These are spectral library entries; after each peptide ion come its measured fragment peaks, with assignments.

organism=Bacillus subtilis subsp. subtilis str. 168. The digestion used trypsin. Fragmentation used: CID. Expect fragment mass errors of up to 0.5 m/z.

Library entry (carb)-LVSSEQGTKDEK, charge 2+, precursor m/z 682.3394
(256.19 77) [b(2)] / (258.22 88) [y(2)-H2O] / (276.10 164) [y(2)] /
(365.23 73) / (391.28 55) [y(3)] / (419.21 61) /
(460.24 40) / (464.29 42) / (479.18 35) /
(501.45 55) / (508.21 31) / (510.28 66) /
(518.27 49) / (522.94 42) / (534.29 54) /
(536.36 42) / (546.30 51) / (554.12 36) /
(554.96 259) [y(10)(2+)] / (586.27 35) / (595.44 77) /
(604.51 279) [y(11)(2+)] / (620.39 79) [y(5)] / (621.36 56) /
(623.97 47) / (629.49 30) / (637.05 43) /
(638.38 68) / (639.32 245) / (643.17 50) /
(644.46 74) / (647.39 77) / (650.62 33) /
(651.80 112) / (652.60 110) / (659.46 124) [y(6)-H2O or a(6)] /
(660.90 1000) / (661.94 72) / (664.33 314) /
(665.32 231) / (668.05 52) / (673.07 116) /
(673.88 354) / (787.89 49) / (788.60 63) /
(803.44 33) / (805.42 97) [y(7)] / (833.45 70) /
(869.83 31) / (916.27 32) / (932.47 42) /
(934.54 77) [y(8)] / (1021.52 92) [y(9)] / (1045.62 42) /
(1046.64 33) / (1055.57 41) / (1071.61 81) [b(10)-NH3] /
(1088.59 357) [b(10)] / (1089.52 124) [b(10) M+1] / (1090.46 36) /
(1104.60 40) / (1108.63 199) [y(10)] / (1109.69 132) [y(10) M+1] /
(1217.74 71) [b(11)]
Assignment confidence: 90%

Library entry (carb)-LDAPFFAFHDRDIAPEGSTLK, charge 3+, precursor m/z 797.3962
(272.07 49) [b(2)] / (343.30 22) / (505.39 27) [y(5)] /
(594.02 30) / (602.55 24) / (645.84 23) /
(660.08 35) / (683.56 299) [y(18)(3+)] / (684.31 23) /
(696.20 23) / (701.40 31) / (707.25 239) [y(19)(3+)] /
(710.66 22) / (719.25 27) / (720.17 36) /
(731.47 55) [y(7)] / (733.70 31) / (738.70 72) /
(739.97 23) / (745.63 49) / (754.34 27) /
(766.33 47) / (767.56 41) / (771.54 28) /
(775.62 173) / (776.87 148) / (777.64 36) /
(778.76 30) / (780.54 36) / (781.56 24) /
(783.11 253) / (784.25 27) / (785.42 41) /
(786.62 73) / (789.12 33) / (813.20 35) /
(829.32 61) / (830.71 35) / (869.80 23) /
(886.26 26) / (893.40 25) / (902.83 91) [y(16)(2+)] /
(907.22 23) / (934.16 47) / (943.86 23) /
(951.78 24) / (957.44 30) / (963.70 40) /
(974.87 34) / (975.92 48) / (976.64 54) /
(978.77 22) / (999.85 30) / (1014.20 25) /
(1015.81 32) / (1024.80 1000) [y(18)(2+)] / (1025.64 42) /
(1047.95 25) / (1056.45 46) / (1060.08 53) [y(19)(2+)] /
(1060.69 46) / (1117.93 165) [y(20)(2+)] / (1122.30 35) /
(1130.01 35)
Assignment confidence: 85%

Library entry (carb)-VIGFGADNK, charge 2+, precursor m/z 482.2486
(143.09 59) [b(1)] / (190.14 105) / (256.13 311) [b(2)] /
(261.17 78) [y(2)] / (263.16 56) / (303.24 206) /
(313.14 418) [b(3)] / (350.64 80) / (369.14 71) /
(375.54 57) / (376.29 141) [y(3)] / (383.33 67) /
(394.96 53) / (408.42 56) / (411.23 310) [y(8)(2+)] /
(414.32 130) / (417.10 73) / (421.54 69) /
(432.19 342) / (437.49 81) / (438.34 54) /
(439.32 129) / (442.85 54) / (447.25 111) [y(4)] /
(451.53 203) / (452.34 79) / (454.26 151) /
(455.72 66) / (458.49 69) / (460.15 863) [b(4)] /
(460.89 625) / (464.43 575) / (465.32 285) /
(467.67 124) / (470.31 152) / (471.82 72) /
(473.10 1000) [p-H2O(2+)] / (473.81 493) / (487.28 93) [y(5)-NH3] /
(504.23 745) [y(5)] / (517.39 128) [b(5)] / (531.34 271) /
(561.51 91) / (565.52 66) / (569.88 56) /
(585.91 62) / (587.63 64) / (588.45 231) [b(6)] /
(599.47 53) / (604.42 61) / (634.48 88) /
(643.34 67) / (644.53 70) / (651.34 509) [y(6)] /
(660.45 167) / (691.46 93) / (700.48 130) /
(701.69 97) / (708.37 917) [y(7)] / (756.37 142) /
(773.47 112) / (774.51 91) / (804.48 148) [y(8)-NH3] /
(821.47 625) [y(8)]
Assignment confidence: 90%

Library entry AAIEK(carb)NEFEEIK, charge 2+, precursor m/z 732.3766
(260.20 20) [y(2)] / (385.17 20) [b(4)] / (389.29 25) [y(3)] /
(509.38 19) / (518.29 47) [y(4)] / (528.24 18) /
(539.12 29) / (556.37 27) [b(5)] / (596.01 23) /
(599.47 25) / (604.71 33) / (618.61 26) /
(637.53 23) / (639.93 36) / (645.30 21) /
(652.70 49) / (653.34 35) [b(6)-NH3] / (661.25 139) [y(10)(2+)] /
(665.37 53) [y(5)] / (666.44 19) [y(5) M+1] / (670.16 27) /
(671.39 35) / (672.44 47) / (674.43 18) /
(678.97 33) / (680.61 21) / (687.59 20) /
(689.34 1000) / (692.48 46) / (694.84 23) /
(696.16 22) / (697.27 84) [y(11)(2+)] / (698.45 19) /
(700.77 47) / (701.75 111) / (702.44 40) /
(706.03 18) / (709.67 42) / (710.72 667) /
(711.48 82) / (712.40 18) / (713.65 24) /
(715.20 948) / (715.86 36) / (718.64 21) /
(723.28 238) [p-H2O(2+)] / (765.41 21) / (794.48 47) [y(6)] /
(845.59 23) / (908.45 170) [y(7)] / (909.39 26) [y(7) M+1] /
(946.49 19) [b(8)] / (960.98 19) / (1024.54 23) /
(1062.61 22) [y(8)-NH3] / (1075.33 27) / (1079.58 63) [y(8)] /
(1087.73 28) / (1187.55 24) [b(10)-NH3] / (1191.49 31) [y(9)-NH3] /
(1204.63 34) [b(10)] / (1208.65 59) [y(9)] / (1300.72 19) /
(1317.61 59) [b(11)]
Assignment confidence: 90%